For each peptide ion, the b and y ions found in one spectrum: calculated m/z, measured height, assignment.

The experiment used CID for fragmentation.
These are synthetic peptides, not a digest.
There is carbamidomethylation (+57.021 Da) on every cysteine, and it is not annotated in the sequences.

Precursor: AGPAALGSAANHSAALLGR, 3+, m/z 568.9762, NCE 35
```
[173.116,1] <y(3) 2+>;
[175.119,1] <y(1)>;
[226.119,12] <b(3)>;
[232.140,7] <y(2)>;
[265.176,1] <y(5) 2+>;
[297.156,37] <b(4)>;
[344.211,1] <y(7) 2+>;
[345.224,13] <y(3)>;
[368.193,119] <b(5)>;
[412.741,7] <y(8) 2+>;
[458.309,19] <y(4)>;
[469.762,19] <y(9) 2+>;
[481.277,263] <b(6)>;
[505.281,66] <y(10) 2+>;
[509.757,14] <b(12) 2+>;
[529.346,47] <y(5)>;
[538.298,37] <b(7)>;
[540.799,66] <y(11) 2+>;
[553.273,29] <b(13) 2+>;
[584.315,92] <y(12) 2+>;
[588.791,55] <b(14) 2+>;
[600.383,14] <y(6)>;
[612.826,999] <y(13) 2+>;
[624.310,37] <b(15) 2+>;
[625.330,18] <b(8)>;
[669.368,653] <y(14) 2+>;
[680.852,29] <b(16) 2+>;
[687.415,23] <y(7)>;
[696.367,42] <b(9)>;
[704.886,370] <y(15) 2+>;
[737.394,20] <b(17) 2+>;
[740.405,76] <y(16) 2+>;
[765.905,4] <b(18) 2+>;
[767.405,12] <b(10)>;
[788.931,58] <y(17) 2+>;
[817.442,4] <y(18) 2+>;
[824.474,4] <y(8)>;
[881.448,3] <b(11)>;
[938.517,2] <y(9)>;
[1009.554,1] <y(10)>;
[1018.506,1] <b(12)>;
[1080.591,1] <y(11)>;
[1176.576,1] <b(14)>;
[1224.644,1] <y(13)>;
[1247.613,1] <b(15)>
```

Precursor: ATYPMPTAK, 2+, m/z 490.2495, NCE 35
```
[147.113,10] <y(1)>;
[173.092,44] <b(2)>;
[208.629,2] <y(4) 2+>;
[218.150,6] <y(2)>;
[274.149,8] <y(5) 2+>;
[319.198,52] <y(3)>;
[322.675,28] <y(6) 2+>;
[336.155,58] <b(3)>;
[404.207,999] <y(7) 2+>;
[416.250,52] <y(4)>;
[433.208,14] <b(4)>;
[454.731,34] <y(8) 2+>;
[547.291,25] <y(5)>;
[564.249,24] <b(5)>;
[644.344,926] <y(6)>;
[661.301,10] <b(6)>;
[762.349,5] <b(7)>;
[807.407,207] <y(7)>;
[833.386,28] <b(8)>;
[908.455,1] <y(8)>
```

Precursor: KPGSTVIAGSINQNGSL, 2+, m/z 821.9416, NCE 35
```
[276.155,13] <y(3)>;
[283.176,23] <b(3)>;
[370.208,26] <b(4)>;
[390.198,59] <y(4)>;
[406.237,26] <b(9) 2+>;
[471.256,51] <b(5)>;
[506.295,28] <b(11) 2+>;
[518.257,85] <y(5)>;
[563.317,41] <b(12) 2+>;
[570.325,297] <b(6)>;
[627.346,98] <b(13) 2+>;
[632.300,316] <y(6)>;
[683.409,999] <b(7)>;
[684.367,368] <b(14) 2+>;
[712.878,133] <b(15) 2+>;
[745.384,136] <y(7)>;
[754.446,528] <b(8)>;
[756.394,685] <b(16) 2+>;
[811.467,113] <b(9)>;
[832.416,39] <y(8)>;
[889.437,227] <y(9)>;
[898.499,124] <b(10)>;
[960.474,446] <y(10)>;
[1011.583,615] <b(11)>;
[1073.559,220] <y(11)>;
[1125.626,329] <b(12)>;
[1172.627,44] <y(12)>;
[1253.685,416] <b(13)>;
[1273.675,22] <y(13)>;
[1360.707,1] <y(14)>;
[1367.728,28] <b(14)>;
[1417.728,69] <y(15)>;
[1424.749,2] <b(15)>;
[1511.781,6] <b(16)>;
[1514.781,5] <y(16)>
```

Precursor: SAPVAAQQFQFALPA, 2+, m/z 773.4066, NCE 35
```
[256.129,150] <b(3)>;
[300.192,127] <y(3)>;
[355.198,162] <b(4)>;
[371.229,235] <y(4)>;
[426.235,202] <b(5)>;
[497.272,411] <b(6)>;
[518.297,120] <y(5)>;
[625.330,401] <b(7)>;
[646.356,296] <y(6)>;
[753.389,496] <b(8)>;
[793.424,61] <y(7)>;
[900.457,152] <b(9)>;
[921.483,169] <y(8)>;
[1028.516,182] <b(10)>;
[1049.542,185] <y(9)>;
[1120.579,237] <y(10)>;
[1175.584,440] <b(11)>;
[1191.616,126] <y(11)>;
[1246.621,143] <b(12)>;
[1290.684,114] <y(12)>;
[1359.706,999] <b(13)>;
[1387.737,24] <y(13)>;
[1458.774,30] <y(14)>
```